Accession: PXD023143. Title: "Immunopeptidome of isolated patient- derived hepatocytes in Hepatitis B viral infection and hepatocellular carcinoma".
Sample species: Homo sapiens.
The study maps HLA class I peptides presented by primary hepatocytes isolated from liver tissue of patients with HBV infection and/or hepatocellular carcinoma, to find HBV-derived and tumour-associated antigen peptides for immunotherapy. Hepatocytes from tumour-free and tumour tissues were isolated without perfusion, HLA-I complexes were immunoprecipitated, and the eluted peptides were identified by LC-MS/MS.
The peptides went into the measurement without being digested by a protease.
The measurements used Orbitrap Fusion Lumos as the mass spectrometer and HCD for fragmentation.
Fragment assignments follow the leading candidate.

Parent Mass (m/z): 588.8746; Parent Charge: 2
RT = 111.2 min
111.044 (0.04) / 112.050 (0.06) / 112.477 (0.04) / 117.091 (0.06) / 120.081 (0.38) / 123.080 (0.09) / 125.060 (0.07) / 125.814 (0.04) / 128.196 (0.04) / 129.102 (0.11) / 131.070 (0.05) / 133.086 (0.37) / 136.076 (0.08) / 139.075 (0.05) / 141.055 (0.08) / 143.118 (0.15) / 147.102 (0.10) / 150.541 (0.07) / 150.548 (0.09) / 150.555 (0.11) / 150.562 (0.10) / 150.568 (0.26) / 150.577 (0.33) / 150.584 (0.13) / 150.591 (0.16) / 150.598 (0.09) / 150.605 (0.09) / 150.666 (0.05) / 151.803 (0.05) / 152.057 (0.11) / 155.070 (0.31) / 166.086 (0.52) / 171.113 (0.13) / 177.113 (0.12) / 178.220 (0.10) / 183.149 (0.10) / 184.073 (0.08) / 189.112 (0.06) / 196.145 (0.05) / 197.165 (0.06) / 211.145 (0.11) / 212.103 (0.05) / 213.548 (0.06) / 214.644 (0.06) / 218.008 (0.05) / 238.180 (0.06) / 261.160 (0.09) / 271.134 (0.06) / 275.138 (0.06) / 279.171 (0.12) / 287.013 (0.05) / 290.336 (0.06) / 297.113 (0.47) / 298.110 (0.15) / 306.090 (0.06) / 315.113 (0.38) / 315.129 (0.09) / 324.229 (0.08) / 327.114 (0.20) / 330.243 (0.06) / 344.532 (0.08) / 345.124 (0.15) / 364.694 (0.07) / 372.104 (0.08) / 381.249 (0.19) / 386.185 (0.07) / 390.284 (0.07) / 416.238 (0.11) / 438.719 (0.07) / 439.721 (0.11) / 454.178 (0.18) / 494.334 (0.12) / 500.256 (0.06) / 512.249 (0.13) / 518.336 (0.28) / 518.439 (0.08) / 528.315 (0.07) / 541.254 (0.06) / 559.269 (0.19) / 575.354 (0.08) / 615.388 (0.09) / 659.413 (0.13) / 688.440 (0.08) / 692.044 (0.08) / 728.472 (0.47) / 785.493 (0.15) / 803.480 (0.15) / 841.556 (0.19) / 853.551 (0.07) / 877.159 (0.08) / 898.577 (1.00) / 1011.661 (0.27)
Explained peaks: 120.081 [Imm-F] | 136.076 [Imm-Y] | 166.086 [y1] | 261.160 [y2-H2O] | 275.138 [b2-NH3] | 279.171 [y2] | 324.229 [int. LLP] | 381.249 [int. PILG] | 494.334 [int. PILGL] | 518.336 [b4] | 615.388 [b5] | 659.413 [y6] | 728.472 [b6] | 841.556 [b7] | 898.577 [b8] | 1011.661 [b9]
Match: KYLLPILGLF (confidence 99%)
Modified residues: none
Chemical formula: C61H97N11O12
Precursor error: +2.4 ppm
Explained intensity: 33%
Backbone bonds with an ion: 6 of 9
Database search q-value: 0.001
From protein: 11-beta-hydroxysteroid dehydrogenase 1 (HSD11B1, P28845)
Order taken from the database: K1-L4